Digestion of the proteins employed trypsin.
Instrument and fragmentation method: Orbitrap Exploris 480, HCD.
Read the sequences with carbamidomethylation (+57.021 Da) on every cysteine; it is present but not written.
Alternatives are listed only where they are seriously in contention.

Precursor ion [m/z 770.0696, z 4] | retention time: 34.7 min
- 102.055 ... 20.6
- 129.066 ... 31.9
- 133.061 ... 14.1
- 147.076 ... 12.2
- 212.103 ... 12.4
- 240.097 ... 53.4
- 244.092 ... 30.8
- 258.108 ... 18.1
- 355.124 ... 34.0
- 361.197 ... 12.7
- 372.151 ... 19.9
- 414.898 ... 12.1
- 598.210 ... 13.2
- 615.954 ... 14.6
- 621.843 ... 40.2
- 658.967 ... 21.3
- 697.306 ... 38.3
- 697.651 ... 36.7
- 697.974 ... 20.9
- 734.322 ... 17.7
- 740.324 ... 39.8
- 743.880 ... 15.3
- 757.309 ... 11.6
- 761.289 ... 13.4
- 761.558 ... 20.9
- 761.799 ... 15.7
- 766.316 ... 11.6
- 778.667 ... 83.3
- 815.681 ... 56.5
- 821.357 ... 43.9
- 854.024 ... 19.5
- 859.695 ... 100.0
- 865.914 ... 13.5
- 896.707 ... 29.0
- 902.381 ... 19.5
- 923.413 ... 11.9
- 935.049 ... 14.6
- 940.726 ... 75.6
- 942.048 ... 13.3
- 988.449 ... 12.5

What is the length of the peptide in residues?
24 residues.

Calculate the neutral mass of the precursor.
3076.249 Da, the result of (m/z minus 1.00728) times 4.

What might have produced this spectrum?
EQDQDQDEDEDEDEDQPRKSREWR, firm, 99%

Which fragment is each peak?
a1 (102.055); b2-H2O (240.097); int. QD (244.092); b2 (258.108); b3-H2O (355.124); y2 (361.197); int. QDQ (372.151); y9+++ (414.898); b5-H2O (598.210); y14+++ (615.954); y9++ (621.843); y15+++ (658.967); y16+++ (697.306); y17+++ (740.324); y11++ (743.880); y18+++ (778.667); y19+++ (821.357); y20+++ (859.695); y13++ (865.914); y21+++ (902.381); y22+++ (940.726)

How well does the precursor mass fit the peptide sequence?
Error in ppm: -0.7 (calculated m/z 770.0701).